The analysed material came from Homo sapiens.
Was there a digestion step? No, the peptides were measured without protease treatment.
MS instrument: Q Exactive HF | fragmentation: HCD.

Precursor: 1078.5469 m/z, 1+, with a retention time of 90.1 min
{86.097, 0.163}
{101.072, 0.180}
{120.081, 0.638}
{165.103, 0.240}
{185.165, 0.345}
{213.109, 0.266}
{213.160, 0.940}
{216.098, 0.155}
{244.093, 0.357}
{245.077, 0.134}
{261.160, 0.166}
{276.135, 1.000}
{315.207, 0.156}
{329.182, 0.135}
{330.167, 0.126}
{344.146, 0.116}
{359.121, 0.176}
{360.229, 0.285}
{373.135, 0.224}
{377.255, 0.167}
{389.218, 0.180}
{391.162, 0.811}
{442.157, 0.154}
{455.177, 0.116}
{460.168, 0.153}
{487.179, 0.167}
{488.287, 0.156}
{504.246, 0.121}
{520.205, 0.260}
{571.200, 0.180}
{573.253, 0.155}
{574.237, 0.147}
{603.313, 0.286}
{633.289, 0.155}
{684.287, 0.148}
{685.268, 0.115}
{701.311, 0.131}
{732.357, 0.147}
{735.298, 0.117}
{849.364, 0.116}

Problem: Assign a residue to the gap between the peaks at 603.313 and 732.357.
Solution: Subtraction gives 129.044, which matches the residue mass of glutamate (E) (129.043).

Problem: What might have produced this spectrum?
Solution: VLFQDENTL
Estimated probability: 0.99

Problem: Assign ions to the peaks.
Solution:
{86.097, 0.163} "L/I immonium"
{101.072, 0.180} "Q immonium"
{120.081, 0.638} "F immonium"
{165.103, 0.240} "none"
{185.165, 0.345} "a2"
{213.109, 0.266} "none"
{213.160, 0.940} "b2"
{216.098, 0.155} "none"
{244.093, 0.357} "none"
{245.077, 0.134} "none"
{261.160, 0.166} "none"
{276.135, 1.000} "none"
{315.207, 0.156} "none"
{329.182, 0.135} "y3-H2O"
{330.167, 0.126} "none"
{344.146, 0.116} "none"
{359.121, 0.176} "DEN internal"
{360.229, 0.285} "b3"
{373.135, 0.224} "QDE internal"
{377.255, 0.167} "none"
{389.218, 0.180} "LFQ internal"
{391.162, 0.811} "FQD internal"
{442.157, 0.154} "none"
{455.177, 0.116} "none"
{460.168, 0.153} "DENT internal"
{487.179, 0.167} "QDEN internal"
{488.287, 0.156} "b4"
{504.246, 0.121} "LFQD internal"
{520.205, 0.260} "FQDE internal"
{571.200, 0.180} "none"
{573.253, 0.155} "y5-H2O"
{574.237, 0.147} "y5-NH3"
{603.313, 0.286} "b5"
{633.289, 0.155} "none"
{684.287, 0.148} "none"
{685.268, 0.115} "none"
{701.311, 0.131} "y6-H2O"
{732.357, 0.147} "b6"
{735.298, 0.117} "none"
{849.364, 0.116} "y7-NH3"